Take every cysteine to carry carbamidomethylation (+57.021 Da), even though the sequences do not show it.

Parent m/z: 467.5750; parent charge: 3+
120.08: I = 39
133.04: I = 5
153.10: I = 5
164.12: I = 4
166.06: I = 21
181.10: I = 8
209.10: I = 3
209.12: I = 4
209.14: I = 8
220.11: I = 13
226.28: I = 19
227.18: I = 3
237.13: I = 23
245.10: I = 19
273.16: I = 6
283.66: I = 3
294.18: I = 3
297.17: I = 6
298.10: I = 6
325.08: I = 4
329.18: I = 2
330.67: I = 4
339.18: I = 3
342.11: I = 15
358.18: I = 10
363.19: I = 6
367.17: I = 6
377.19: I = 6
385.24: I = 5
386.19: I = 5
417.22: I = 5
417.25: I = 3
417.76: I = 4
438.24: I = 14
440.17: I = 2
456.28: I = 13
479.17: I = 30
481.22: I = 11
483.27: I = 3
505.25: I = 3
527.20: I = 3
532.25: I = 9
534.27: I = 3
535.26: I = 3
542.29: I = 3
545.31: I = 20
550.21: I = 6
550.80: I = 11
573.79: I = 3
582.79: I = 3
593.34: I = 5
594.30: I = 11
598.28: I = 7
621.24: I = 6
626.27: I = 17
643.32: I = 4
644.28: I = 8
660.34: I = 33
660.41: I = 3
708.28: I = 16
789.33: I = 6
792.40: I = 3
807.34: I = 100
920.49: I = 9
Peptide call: VHPM(ox)LFN(deam)GANRK (prob. 99%)
Calculated mass: 1399.7031 Da; Precursor error: +0.1 ppm; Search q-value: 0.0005; Source protein: Uncharacterized protein (CHLRE_08g368500v5, A8J450); Protein positions: 105-116; Organism: Chlamydomonas reinhardtii; Neutral mass: 1399.703 Da; Stretches of unproven order: V1-H2, G8-A9, N10-K12
Annotation: 120.08 is Imm-F; 209.14 is a2; 237.13 is b2; 273.16 is y5^2; 330.67 is y6^2; 358.18 is int(PM(ox)L); 417.22 is b4-64; 417.25 is y3; 481.22 is b4; 505.25 is int(PM(ox)LF); 534.27 is y9^2; 545.31 is y5; 550.80 is y10-64^2; 582.79 is y10^2; 594.30 is b5; 643.32 is y6-17; 660.34 is y6; 792.40 is b7-64; 920.49 is y8

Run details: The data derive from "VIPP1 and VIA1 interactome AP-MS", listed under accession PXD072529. Species in the dataset: Synechocystis sp. PCC 6803 and Chlamydomonas reinhardtii. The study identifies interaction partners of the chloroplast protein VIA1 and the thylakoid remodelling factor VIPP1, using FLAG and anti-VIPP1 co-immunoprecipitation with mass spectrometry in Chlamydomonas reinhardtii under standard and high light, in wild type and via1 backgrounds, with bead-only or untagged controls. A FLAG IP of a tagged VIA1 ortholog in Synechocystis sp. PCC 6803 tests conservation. The sample: extract: co-immunoprecipitation eluate, in-gel trypsin digest. Digestion enzyme: trypsin. Fragmentation was carried out by HCD.